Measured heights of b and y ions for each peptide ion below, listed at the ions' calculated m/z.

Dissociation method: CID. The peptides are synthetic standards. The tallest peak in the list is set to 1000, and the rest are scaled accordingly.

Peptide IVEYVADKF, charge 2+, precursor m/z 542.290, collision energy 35
<pre>
166.086=114 = y1;
213.160=228 = b2;
294.181=51 = y2;
342.202=101 = b3;
409.208=89 = y3;
436.213=25 = y7 2+;
459.750=127 = b8 2+;
480.245=240 = y4;
485.748=38 = y8 2+;
505.266=139 = b4;
579.314=152 = y5;
604.334=203 = b5;
675.371=114 = b6;
742.377=342 = y6;
790.398=139 = b7;
871.420=1000 = y7;
918.493=633 = b8;
970.488=51 = y8
</pre>

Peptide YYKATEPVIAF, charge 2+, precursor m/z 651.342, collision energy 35
<pre>
237.123=210 = y2;
327.134=40 = b2;
350.207=60 = y3;
427.208=20 = b7 2+;
455.229=40 = b3;
476.742=30 = b8 2+;
488.279=20 = y9 2+;
526.266=40 = b4;
533.284=200 = b9 2+;
546.329=420 = y5;
568.803=1000 = b10 2+;
569.811=220 = y10 2+;
627.314=110 = b5;
675.371=50 = y6;
756.356=350 = b6;
776.419=20 = y7;
847.456=50 = y8;
952.477=200 = b8;
975.551=90 = y9;
1065.562=380 = b9;
1136.599=80 = b10;
1138.614=80 = y10
</pre>

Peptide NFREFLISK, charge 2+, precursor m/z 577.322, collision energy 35
<pre>
234.145=310 = y2;
347.229=110 = y3;
404.211=20 = b6 2+;
418.220=30 = b3;
446.766=60 = y7 2+;
460.313=50 = y4;
504.269=40 = b8 2+;
520.300=50 = y8 2+;
547.262=70 = b4;
607.381=60 = y5;
694.331=80 = b5;
736.424=30 = y6;
807.415=410 = b6;
892.525=130 = y7;
920.499=1000 = b7;
1007.531=280 = b8
</pre>

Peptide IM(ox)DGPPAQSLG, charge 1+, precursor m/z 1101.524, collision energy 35
<pre>
530.228=20 = b5;
572.304=40 = y6;
627.281=10 = b6;
669.357=600 = y7;
698.318=280 = b7;
726.378=230 = y8;
826.376=510 = b8;
841.405=190 = y9;
913.408=260 = b9;
988.440=30 = y10;
1026.492=1000 = b10
</pre>

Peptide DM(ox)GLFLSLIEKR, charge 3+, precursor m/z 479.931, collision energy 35
<pre>
263.070=70 = b2;
303.214=30 = y2;
320.091=20 = b3;
329.716=20 = y5 2+;
373.232=40 = y6 2+;
429.774=90 = y7 2+;
432.257=20 = y3;
433.175=30 = b4;
503.308=240 = y8 2+;
545.341=20 = y4;
559.850=80 = y9 2+;
588.361=1000 = y10 2+;
745.457=20 = y6
</pre>

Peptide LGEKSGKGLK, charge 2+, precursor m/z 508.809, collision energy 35
<pre>
147.113=20 = y1;
171.113=30 = b2;
258.145=30 = b5 2+;
260.197=20 = y2;
295.187=10 = y6 2+;
300.155=70 = b3;
317.218=100 = y3;
350.703=30 = b7 2+;
359.235=40 = y7 2+;
379.214=20 = b8 2+;
423.756=100 = y8 2+;
428.250=70 = b4;
435.756=40 = b9 2+;
445.313=60 = y4;
452.267=300 = y9 2+;
502.335=1000 = y5;
515.282=30 = b5;
572.304=40 = b6;
589.367=320 = y6;
700.399=120 = b7;
717.462=130 = y7;
757.420=50 = b8;
846.504=10 = y8;
870.504=220 = b9;
903.526=30 = y9
</pre>

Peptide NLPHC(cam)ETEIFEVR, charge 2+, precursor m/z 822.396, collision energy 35
<pre>
274.187=20 = y2;
550.298=20 = y4;
660.306=70 = y10 2+;
663.382=20 = y5;
708.832=1000 = y11 2+;
765.375=30 = y12 2+;
792.425=10 = y6;
893.473=30 = y7;
1022.515=40 = y8;
1094.494=20 = b9;
1182.546=110 = y9;
1319.605=20 = y10;
1370.604=20 = b11;
1416.658=50 = y11
</pre>

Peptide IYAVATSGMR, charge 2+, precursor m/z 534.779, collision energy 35
<pre>
175.119=50 = y1;
276.134=10 = y5 2+;
277.155=410 = b2;
306.159=40 = y2;
311.652=10 = y6 2+;
348.192=320 = b3;
361.187=10 = y7 2+;
363.181=180 = y3;
396.705=30 = y8 2+;
447.260=370 = b4;
450.213=220 = y4;
478.237=90 = y9 2+;
518.297=340 = b5;
551.261=340 = y5;
619.345=90 = b6;
622.298=710 = y6;
706.377=90 = b7;
721.366=340 = y7;
763.398=40 = b8;
792.403=1000 = y8;
894.439=100 = b9;
955.467=40 = y9
</pre>

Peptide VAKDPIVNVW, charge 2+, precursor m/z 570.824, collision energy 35
<pre>
171.113=28 = b2;
205.097=352 = y1;
299.208=56 = b3;
304.166=197 = y2;
414.235=155 = b4;
418.208=239 = y3;
419.245=282 = b8 2+;
468.779=916 = b9 2+;
517.277=141 = y4;
521.290=28 = y9 2+;
624.372=239 = b6;
723.440=676 = b7;
727.414=141 = y6;
837.483=451 = b8;
842.441=127 = y7;
936.551=1000 = b9;
970.536=183 = y8;
1041.573=28 = y9
</pre>

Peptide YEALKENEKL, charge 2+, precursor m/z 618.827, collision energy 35
<pre>
260.197=190 = y2;
293.113=990 = b2;
364.150=750 = b3;
380.714=30 = y6 2+;
389.239=50 = y3;
437.256=30 = y7 2+;
472.774=1000 = y8 2+;
477.234=190 = b4;
489.232=20 = b8 2+;
503.282=130 = y4;
537.295=220 = y9 2+;
553.280=540 = b9 2+;
605.329=50 = b5;
632.325=230 = y5;
734.372=180 = b6;
760.420=630 = y6;
848.415=120 = b7;
873.504=350 = y7;
944.541=940 = y8;
977.457=720 = b8;
1073.584=30 = y9;
1105.552=50 = b9
</pre>

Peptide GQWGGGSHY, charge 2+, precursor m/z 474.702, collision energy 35
<pre>
182.081=30 = y1;
186.087=350 = b2;
319.140=20 = y2;
372.167=270 = b3;
382.162=150 = y7 2+;
384.165=30 = b8 2+;
406.172=20 = y3;
429.188=110 = b4;
446.191=30 = y8 2+;
463.194=30 = y4;
486.210=20 = b5;
520.215=120 = y5;
577.237=490 = y6;
630.263=10 = b7;
763.316=1000 = y7;
767.322=30 = b8
</pre>

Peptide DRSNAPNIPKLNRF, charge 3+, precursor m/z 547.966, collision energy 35
<pre>
272.135=20 = b2;
321.154=20 = b6 2+;
339.208=50 = y5 2+;
378.175=170 = b7 2+;
387.735=540 = y6 2+;
434.717=90 = b8 2+;
436.230=70 = y3;
444.277=40 = y7 2+;
473.210=30 = b4;
483.244=20 = b9 2+;
585.343=10 = y10 2+;
603.833=20 = b11 2+;
641.300=20 = b6;
642.365=20 = y11 2+;
677.409=130 = y5;
685.881=70 = y12 2+;
738.905=30 = b13 2+;
755.343=600 = b7;
774.462=1000 = y6;
868.427=360 = b8;
887.546=20 = y7
</pre>